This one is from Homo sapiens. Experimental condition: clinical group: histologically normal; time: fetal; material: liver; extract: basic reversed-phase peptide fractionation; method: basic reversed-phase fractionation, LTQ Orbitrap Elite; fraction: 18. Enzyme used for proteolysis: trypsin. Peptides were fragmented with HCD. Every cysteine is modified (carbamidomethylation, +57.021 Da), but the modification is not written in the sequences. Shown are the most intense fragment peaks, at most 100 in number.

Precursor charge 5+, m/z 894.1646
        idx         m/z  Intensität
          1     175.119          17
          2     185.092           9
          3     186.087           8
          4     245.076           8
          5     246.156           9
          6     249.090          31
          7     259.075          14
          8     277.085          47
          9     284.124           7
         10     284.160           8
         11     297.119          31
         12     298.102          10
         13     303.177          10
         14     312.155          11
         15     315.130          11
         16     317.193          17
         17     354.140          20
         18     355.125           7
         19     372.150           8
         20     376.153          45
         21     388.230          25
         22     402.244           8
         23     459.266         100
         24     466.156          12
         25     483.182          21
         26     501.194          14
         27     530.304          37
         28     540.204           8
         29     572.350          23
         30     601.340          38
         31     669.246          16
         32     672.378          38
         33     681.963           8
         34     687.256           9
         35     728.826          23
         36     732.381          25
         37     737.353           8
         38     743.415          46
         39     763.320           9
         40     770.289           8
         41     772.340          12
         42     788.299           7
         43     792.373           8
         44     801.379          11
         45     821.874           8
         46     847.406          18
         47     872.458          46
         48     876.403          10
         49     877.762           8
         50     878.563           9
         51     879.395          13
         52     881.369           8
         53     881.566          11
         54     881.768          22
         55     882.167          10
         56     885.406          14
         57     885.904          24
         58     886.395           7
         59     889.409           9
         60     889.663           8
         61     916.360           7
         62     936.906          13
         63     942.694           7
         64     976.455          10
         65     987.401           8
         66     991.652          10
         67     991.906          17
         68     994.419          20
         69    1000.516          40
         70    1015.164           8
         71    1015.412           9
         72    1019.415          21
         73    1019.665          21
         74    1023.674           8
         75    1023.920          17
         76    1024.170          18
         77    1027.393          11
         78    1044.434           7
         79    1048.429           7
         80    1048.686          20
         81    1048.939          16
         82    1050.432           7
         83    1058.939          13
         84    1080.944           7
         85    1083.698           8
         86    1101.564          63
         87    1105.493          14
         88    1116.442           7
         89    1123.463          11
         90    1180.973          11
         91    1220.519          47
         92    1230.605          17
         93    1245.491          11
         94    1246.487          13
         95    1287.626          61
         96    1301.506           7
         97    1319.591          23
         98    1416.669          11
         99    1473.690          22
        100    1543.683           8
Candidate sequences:
#1 M(ox)EVQGEEEKREDKEDEEDEEDDDVSHVDEEDCLGVQR	99%
PTMs: oxidation on M1 | Calculated monoisotopic mass: 4465.8042 Da | Precursor mass error: -3.9 ppm | Source protein: Peroxisomal membrane protein PEX14 (PEX14, O75381) | Observed mass: 4465.787 Da
Interpreted peaks: y1 = 175.119, a2 = 249.090, b2-18 = 259.075, b2 = 277.085, int(QGE-18) = 297.119, y2 = 303.177, b3-64 = 312.155, int(QGE) = 315.130, b3 = 376.153, y3 = 402.244, y4 = 459.266, y5 = 572.350, y12^2+ = 728.826, y6 = 732.381, y13^2+ = 772.340, y14^2+ = 821.874, y7 = 847.406, y15^2+ = 879.395, precursor-64^5+ = 881.369, precursor-64^5+ 13C = 881.566, precursor-64^5+ 13C2 = 881.768, y16^2+ = 936.906, y8 = 976.455, y17^2+ = 994.419, y18-17^2+ = 1050.432, y18^2+ = 1058.939, y9 = 1105.493, y19^2+ = 1123.463, y20^2+ = 1180.973, y10 = 1220.519, y21^2+ = 1245.491, y22-17^2+ = 1301.506, y11 = 1319.591, y13 = 1543.683